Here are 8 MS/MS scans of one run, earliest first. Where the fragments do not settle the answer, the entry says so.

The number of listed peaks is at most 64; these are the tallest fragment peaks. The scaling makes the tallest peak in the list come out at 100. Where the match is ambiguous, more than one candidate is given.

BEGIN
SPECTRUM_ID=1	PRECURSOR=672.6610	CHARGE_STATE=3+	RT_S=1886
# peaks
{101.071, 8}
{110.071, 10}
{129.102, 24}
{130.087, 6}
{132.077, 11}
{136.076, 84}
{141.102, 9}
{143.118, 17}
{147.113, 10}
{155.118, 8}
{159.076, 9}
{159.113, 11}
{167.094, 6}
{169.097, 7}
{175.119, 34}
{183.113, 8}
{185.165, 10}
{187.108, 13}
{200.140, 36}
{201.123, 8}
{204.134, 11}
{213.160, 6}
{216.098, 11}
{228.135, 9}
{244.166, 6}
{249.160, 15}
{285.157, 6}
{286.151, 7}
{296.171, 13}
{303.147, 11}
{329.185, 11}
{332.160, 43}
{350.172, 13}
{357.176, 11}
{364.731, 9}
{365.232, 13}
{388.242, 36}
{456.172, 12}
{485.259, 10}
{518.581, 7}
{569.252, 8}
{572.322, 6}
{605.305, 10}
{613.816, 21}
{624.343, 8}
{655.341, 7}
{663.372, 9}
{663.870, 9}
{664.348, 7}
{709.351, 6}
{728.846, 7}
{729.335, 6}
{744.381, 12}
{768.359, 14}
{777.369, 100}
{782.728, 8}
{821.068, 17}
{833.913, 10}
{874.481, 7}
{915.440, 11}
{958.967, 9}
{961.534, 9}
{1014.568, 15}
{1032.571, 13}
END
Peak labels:
| m/z | ion |
|---|---|
| 777.369 | y14 2+ |
| 136.076 | immonium Y |
| 332.160 | b3-H2O |
| 388.242 | y3 |
| 175.119 | y1 |
| 613.816 | y11 2+ |
| 768.359 | y14-H2O 2+ |
| 187.108 | b2 |
| 350.172 | b3 |
| 456.172 | int(PDDQ) |
| 915.440 | y16 2+ |
| 159.113 | a2 |
| 357.176 | int(DQI) |
| 605.305 | y11-NH3 2+ |
| 485.259 | y4-H2O |
| 833.913 | y15 2+ |
| 958.967 | y17 2+ |
| 101.071 | immonium Q |
| 169.097 | b2-H2O |
| 728.846 | y13 2+ |
Best candidate: VSYIPDDQIAQGPEN[Deamidated]GRR [good]

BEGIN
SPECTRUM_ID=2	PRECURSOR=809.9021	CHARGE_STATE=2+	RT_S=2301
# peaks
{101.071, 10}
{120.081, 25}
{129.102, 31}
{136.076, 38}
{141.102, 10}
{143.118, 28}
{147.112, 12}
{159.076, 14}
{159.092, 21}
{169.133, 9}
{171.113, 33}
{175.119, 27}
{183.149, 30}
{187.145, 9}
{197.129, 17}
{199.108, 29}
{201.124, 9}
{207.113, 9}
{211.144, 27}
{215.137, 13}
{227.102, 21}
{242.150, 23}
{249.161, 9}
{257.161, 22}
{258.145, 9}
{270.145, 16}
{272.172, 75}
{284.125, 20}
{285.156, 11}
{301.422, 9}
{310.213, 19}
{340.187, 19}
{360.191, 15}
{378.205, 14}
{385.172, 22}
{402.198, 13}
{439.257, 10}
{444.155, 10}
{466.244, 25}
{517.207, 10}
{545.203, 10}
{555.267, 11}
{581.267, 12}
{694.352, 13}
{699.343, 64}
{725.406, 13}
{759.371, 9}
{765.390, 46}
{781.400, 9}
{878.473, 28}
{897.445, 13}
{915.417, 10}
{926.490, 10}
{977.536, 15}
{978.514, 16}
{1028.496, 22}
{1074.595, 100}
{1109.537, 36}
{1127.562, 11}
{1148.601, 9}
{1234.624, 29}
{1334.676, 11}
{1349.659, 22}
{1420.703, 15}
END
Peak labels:
| m/z | ion |
|---|---|
| 1074.595 | y9 |
| 765.390 | y6 |
| 171.113 | a2 |
| 1234.624 | y10 |
| 199.108 | b2 |
| 878.473 | y7 |
| 175.119 | y1 |
| 120.081 | immonium F |
| 242.150 | a3 |
| 385.172 | b4 |
| 1349.659 | y11 |
| 284.125 | int(PAD) |
| 310.213 | int(PVI) |
| 270.145 | b3 |
| 977.536 | y8 |
| 694.352 | y5 |
| 581.267 | y4 |
| 444.155 | int(PADC[Carbamidomethyl]) |
| 545.203 | b5 |
| 517.207 | a5 |
| 759.371 | y13 2+ |
Best candidate: TPADC[Carbamidomethyl]PVIAID[Carbamidomethyl]SFR [speculative]

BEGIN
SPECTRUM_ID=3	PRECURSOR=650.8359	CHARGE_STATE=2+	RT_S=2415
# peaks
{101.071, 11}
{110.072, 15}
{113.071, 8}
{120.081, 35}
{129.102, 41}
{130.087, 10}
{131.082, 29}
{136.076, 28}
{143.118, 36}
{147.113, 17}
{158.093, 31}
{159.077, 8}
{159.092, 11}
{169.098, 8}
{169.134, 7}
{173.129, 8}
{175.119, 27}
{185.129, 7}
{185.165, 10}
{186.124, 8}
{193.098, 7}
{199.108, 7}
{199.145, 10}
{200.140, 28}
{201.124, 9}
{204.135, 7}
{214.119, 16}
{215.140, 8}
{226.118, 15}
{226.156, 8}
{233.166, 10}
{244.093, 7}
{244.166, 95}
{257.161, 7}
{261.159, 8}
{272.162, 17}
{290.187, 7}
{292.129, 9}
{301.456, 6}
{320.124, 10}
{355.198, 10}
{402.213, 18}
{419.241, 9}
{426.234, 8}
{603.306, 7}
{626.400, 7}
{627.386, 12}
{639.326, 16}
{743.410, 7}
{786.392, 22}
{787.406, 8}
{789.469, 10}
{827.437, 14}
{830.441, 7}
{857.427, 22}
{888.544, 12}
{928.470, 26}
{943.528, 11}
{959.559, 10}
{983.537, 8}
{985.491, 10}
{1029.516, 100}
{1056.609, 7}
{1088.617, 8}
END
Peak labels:
| m/z | ion |
|---|---|
| 1029.516 | y9 |
| 244.166 | a2 |
| 120.081 | immonium F |
| 158.093 | y1-NH3 |
| 131.082 | a1 |
| 136.076 | immonium Y |
| 175.119 | y1 |
| 928.470 | y8 |
| 857.427 | y7 |
| 786.392 | y6 |
| 402.213 | y3-NH3 |
| 272.162 | b2 |
| 639.326 | y5 |
| 355.198 | b3-H2O |
| 419.241 | y3 |
| 426.234 | b4-H2O |
| 215.140 | int(IT) |
| 159.077 | b1 |
Best candidate: [Carbamidomethyl]-TITAAFGYPFR [fair]

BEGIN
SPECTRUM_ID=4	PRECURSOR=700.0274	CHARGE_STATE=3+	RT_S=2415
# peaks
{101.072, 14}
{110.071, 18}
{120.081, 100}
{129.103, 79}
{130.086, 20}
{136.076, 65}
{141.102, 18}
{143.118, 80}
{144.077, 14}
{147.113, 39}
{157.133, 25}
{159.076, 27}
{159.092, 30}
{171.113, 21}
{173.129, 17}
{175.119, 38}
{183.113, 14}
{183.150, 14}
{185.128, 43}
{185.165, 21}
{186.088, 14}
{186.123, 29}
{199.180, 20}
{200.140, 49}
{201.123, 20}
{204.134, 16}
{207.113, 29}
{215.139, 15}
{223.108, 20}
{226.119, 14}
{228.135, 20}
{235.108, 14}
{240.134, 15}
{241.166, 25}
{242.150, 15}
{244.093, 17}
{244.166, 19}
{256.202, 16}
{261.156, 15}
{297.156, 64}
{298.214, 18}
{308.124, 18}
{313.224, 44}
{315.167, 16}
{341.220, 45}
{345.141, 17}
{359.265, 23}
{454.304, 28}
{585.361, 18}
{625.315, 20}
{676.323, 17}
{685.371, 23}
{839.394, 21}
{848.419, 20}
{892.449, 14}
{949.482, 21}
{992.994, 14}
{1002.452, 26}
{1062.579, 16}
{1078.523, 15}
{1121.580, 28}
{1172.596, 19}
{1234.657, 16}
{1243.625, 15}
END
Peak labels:
| m/z | ion |
|---|---|
| 120.081 | immonium F |
| 143.118 | a2 |
| 129.103 | y1-H2O |
| 136.076 | immonium Y |
| 297.156 | b4-H2O |
| 200.140 | a3 |
| 147.113 | y1 |
| 1121.580 | y9 |
| 171.113 | b2 |
| 130.086 | y1-NH3 |
| 228.135 | b3 |
| 1234.657 | y10 |
| 315.167 | b4 |
| 892.449 | y15 2+ |
| 992.994 | y18 2+ |
Best candidate: LGGSLADSYLD[Carbamidomethyl]EGFLLDKK [speculative]; else LGGSLADSYLDEGFLLD[Carbamidomethyl]KK [speculative]; else LGGSLADSYLDE[Carbamidomethyl]GFLLDKK [speculative]
The fragments leave the site open.

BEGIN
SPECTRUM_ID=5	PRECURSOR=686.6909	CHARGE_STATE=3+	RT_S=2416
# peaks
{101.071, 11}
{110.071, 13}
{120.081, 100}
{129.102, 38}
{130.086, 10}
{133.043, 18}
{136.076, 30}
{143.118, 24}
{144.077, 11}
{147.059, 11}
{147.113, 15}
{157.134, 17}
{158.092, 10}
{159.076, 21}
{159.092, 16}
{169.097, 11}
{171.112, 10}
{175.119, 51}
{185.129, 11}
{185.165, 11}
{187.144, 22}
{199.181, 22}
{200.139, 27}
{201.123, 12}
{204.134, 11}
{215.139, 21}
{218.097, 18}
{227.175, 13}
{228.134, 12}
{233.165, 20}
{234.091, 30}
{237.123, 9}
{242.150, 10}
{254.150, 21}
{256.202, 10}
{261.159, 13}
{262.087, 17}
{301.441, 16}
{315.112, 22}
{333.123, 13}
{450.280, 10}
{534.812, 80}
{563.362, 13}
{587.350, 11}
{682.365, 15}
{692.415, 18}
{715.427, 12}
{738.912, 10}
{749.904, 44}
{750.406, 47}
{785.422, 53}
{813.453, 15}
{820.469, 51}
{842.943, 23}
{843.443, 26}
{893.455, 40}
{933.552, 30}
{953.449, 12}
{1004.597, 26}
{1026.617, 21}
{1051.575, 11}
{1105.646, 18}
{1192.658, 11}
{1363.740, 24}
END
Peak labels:
| m/z | ion |
|---|---|
| 120.081 | immonium F |
| 534.812 | y9 2+ |
| 785.422 | y14 2+ |
| 175.119 | y1 |
| 750.406 | y13 2+ iso1 |
| 749.904 | y13 2+ |
| 893.455 | y16 2+ |
| 843.443 | y15 2+ iso1 |
| 842.943 | y15 2+ |
| 159.076 | b2 |
| 254.150 | b3-H2O |
| 587.350 | y5 |
| 158.092 | y1-NH3 |
Best candidate: GTITDAPAFDPLRDAEVLR selected as M+1 [good]

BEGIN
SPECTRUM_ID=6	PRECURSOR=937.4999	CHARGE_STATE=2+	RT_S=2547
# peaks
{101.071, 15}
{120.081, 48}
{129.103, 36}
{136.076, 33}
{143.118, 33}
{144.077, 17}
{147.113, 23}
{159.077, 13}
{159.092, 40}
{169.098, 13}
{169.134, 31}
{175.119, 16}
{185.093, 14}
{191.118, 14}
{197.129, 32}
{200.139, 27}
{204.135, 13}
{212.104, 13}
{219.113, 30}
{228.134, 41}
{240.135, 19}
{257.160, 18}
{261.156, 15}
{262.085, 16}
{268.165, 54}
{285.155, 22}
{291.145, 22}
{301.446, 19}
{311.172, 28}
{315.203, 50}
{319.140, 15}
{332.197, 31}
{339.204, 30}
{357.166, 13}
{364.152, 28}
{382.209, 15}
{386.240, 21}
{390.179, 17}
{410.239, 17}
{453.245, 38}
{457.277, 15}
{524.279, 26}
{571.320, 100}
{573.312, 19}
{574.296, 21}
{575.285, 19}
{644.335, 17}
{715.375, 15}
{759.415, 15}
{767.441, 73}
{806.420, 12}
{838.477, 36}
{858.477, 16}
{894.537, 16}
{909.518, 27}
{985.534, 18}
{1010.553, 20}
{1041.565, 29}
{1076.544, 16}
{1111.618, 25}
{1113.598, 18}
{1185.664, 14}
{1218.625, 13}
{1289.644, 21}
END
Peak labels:
| m/z | ion |
|---|---|
| 571.320 | y5 |
| 159.092 | immonium W |
| 129.103 | y1-H2O |
| 136.076 | immonium Y |
| 364.152 | b3 |
| 147.113 | y1 |
| 894.537 | y8 |
| 101.071 | immonium Q |
| 261.156 | y2 |
Best candidate: AEYLQTWSPLIPNVNK selected as M+1 [speculative]

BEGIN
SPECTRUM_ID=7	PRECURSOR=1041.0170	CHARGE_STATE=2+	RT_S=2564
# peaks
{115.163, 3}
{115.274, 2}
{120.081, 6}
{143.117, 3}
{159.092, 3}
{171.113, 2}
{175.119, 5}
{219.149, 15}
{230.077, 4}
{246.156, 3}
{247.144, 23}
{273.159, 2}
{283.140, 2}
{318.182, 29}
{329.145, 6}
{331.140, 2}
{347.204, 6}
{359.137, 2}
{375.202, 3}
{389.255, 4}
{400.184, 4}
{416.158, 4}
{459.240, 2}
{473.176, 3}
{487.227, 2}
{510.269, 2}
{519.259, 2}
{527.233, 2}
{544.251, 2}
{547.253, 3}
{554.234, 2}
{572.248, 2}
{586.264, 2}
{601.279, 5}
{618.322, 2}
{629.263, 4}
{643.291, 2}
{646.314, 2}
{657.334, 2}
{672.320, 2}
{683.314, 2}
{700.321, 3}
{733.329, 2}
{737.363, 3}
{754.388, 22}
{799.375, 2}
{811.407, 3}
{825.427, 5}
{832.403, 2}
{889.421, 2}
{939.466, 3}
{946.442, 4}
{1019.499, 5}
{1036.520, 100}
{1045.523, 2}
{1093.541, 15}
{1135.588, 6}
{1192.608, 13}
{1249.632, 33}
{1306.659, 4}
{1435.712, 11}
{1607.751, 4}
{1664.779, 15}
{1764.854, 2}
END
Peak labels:
| m/z | ion |
|---|---|
| 1036.520 | y9 |
| 1249.632 | y12 |
| 318.182 | b3 |
| 247.144 | b2 |
| 754.388 | y6 |
| 1664.779 | y15 |
| 219.149 | a2 |
| 1192.608 | y11 |
| 1435.712 | y13 |
| 120.081 | immonium F |
| 347.204 | y3 |
| 329.145 | int(VGD[Carbamidomethyl]) |
| 1135.588 | y10 |
| 825.427 | y7 |
| 1019.499 | y9-NH3 |
| 175.119 | y1 |
| 230.077 | int(GD[Carbamidomethyl]) |
| 400.184 | int(AVGD[Carbamidomethyl]) |
| 1607.751 | y14 |
| 946.442 | b9 |
| 416.158 | int(GD[Carbamidomethyl]W) |
| 159.092 | immonium W |
| 143.117 | int(VA-CO) |
| 737.363 | y6-NH3 |
| 246.156 | y2 |
| 939.466 | y8 |
| 473.176 | int(GD[Carbamidomethyl]WG) |
| 510.269 | y4 |
| 359.137 | int(D[Carbamidomethyl]W) |
| 646.314 | b6 |
| 283.140 | int(PNA) |
| 657.334 | y5 |
| 618.322 | a6 |
| 832.403 | b7 |
| 171.113 | int(VA) |
| 331.140 | int(D[Carbamidomethyl]W-CO) |
| 889.421 | b8 |
Best candidate: FVAVGD[Carbamidomethyl]WGGVPNAPFYTAR [good]

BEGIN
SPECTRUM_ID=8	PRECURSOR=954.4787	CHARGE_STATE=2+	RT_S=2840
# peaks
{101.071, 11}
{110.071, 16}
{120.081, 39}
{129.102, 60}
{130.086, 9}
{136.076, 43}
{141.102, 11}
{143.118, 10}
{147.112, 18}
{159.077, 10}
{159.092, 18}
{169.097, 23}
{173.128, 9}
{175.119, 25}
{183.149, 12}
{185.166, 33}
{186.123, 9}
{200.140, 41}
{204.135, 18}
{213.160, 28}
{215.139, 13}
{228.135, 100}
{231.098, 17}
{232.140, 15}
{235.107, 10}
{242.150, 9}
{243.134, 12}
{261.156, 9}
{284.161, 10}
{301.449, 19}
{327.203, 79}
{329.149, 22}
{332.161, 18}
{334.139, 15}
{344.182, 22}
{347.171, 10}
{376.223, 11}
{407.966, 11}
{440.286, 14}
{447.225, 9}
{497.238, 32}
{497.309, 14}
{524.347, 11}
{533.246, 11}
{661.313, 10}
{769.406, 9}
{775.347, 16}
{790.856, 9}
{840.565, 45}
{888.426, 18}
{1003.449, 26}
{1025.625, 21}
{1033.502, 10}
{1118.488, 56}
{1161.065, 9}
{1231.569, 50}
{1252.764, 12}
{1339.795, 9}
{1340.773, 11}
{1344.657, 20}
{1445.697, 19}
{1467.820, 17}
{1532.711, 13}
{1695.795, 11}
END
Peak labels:
| m/z | ion |
|---|---|
| 1118.488 | y8 |
| 1231.569 | y9 |
| 136.076 | immonium Y |
| 185.166 | a2 |
| 213.160 | b2 |
| 1003.449 | y7 |
| 175.119 | y1 |
| 1344.657 | y10 |
| 1445.697 | y11 |
| 888.426 | y6 |
| 159.092 | immonium W |
| 775.347 | y5 |
| 1532.711 | y12 |
| 101.071 | immonium Q |
| 1695.795 | y13 |
| 376.223 | b3 |
| 533.246 | y3 |
| 661.313 | y4 |
| 347.171 | y2 |
Best candidate: LVYSTLIDDLNQWD[Carbamidomethyl]R [fair]

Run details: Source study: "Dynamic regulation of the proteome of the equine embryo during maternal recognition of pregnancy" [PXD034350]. The sample is from Equus caballus. Sample details: material: embryo (conceptus). The enzyme used for digestion was trypsin. The fragmentation method was HCD, and the measurements were made on Q Exactive HF.